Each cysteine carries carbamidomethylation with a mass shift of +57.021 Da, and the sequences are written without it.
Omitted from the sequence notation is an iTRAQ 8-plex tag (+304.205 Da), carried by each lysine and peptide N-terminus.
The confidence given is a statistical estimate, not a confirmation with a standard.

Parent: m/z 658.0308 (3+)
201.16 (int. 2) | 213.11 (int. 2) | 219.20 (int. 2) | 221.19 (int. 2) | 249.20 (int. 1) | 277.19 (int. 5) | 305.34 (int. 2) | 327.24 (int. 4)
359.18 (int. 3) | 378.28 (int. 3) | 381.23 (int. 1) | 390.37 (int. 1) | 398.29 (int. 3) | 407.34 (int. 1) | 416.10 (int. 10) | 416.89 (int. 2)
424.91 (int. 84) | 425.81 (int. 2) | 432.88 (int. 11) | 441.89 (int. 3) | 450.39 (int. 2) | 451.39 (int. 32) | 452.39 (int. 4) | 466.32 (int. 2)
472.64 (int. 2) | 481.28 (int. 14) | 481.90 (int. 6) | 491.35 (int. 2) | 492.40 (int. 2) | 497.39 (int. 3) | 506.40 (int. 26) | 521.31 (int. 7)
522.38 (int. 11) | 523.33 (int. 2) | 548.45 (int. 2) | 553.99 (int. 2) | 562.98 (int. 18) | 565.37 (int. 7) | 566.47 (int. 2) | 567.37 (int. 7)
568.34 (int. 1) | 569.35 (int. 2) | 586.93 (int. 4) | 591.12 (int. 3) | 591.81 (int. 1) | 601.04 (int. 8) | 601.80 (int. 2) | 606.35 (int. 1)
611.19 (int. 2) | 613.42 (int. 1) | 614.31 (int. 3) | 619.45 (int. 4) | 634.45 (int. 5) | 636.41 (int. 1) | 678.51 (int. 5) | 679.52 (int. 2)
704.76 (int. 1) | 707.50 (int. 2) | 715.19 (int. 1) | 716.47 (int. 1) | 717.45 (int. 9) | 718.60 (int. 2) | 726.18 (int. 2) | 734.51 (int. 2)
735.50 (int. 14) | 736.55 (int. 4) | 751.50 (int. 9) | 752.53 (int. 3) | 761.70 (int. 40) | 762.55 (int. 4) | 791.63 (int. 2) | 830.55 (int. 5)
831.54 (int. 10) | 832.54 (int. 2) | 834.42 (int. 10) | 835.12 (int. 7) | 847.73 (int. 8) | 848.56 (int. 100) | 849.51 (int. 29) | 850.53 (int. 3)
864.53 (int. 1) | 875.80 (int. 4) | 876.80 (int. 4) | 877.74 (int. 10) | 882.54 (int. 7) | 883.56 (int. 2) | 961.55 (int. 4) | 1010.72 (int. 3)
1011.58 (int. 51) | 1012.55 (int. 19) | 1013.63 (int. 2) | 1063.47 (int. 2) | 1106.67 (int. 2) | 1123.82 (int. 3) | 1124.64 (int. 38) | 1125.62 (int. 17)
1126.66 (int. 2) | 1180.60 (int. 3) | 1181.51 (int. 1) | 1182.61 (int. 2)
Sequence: SEITFELPDNAK - confident
Mods: only the fixed ones
Monoisotopic mass: 1971.0774 Da
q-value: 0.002
Neutral mass: 1971.071 Da
Peak assignments:
y1 451.39
y2 522.38
y4 751.50
y5 848.56
y5^2 424.91
y6 961.55
y6^2 481.28
b2 521.31
b3 634.45
b4 735.50
b5 882.54
b6 1011.58
b6^2 506.40
b7 1124.64
b7^2 562.98
b11^2 761.70
y4-NH3 734.51
y5-H2O 830.55
y5-NH3 831.54
b7-H2O 1106.67
y1 iso1 452.39
y2 iso1 523.33
b4 iso1 736.55
y5-NH3 iso1 832.54
y5 iso1 849.51
b5 iso1 883.56
b6 iso1 1012.55
b7 iso1 1125.62

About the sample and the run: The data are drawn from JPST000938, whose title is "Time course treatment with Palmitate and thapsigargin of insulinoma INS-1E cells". The sample was sourced from Rattus rattus. The proteins underwent trypsin digestion. Mass spectrometer: LTQ Orbitrap Velos. Fragmentation method: CID. Fragment masses are of low resolution, good to about 0.5 m/z.